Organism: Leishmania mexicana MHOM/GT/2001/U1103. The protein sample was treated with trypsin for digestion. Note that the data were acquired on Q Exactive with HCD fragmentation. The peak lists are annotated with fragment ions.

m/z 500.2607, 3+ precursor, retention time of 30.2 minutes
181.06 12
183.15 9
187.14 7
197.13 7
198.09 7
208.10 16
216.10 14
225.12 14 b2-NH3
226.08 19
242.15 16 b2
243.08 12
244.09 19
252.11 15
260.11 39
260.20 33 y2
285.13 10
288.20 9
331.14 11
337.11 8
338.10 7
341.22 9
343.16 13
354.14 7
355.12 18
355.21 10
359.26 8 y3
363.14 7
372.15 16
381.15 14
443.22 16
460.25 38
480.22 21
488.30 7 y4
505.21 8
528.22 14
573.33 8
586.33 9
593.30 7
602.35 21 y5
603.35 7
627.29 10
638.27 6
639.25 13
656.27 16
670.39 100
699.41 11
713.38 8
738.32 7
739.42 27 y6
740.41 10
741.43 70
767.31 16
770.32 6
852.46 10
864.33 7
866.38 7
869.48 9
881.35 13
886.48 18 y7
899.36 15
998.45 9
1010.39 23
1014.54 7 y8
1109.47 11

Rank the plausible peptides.
1. LQNEQFHNEVLK (confidence 99%)

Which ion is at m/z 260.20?
The peak at m/z 260.20 belongs to y2, i.e. the last 2 residues (LK), charge 1+.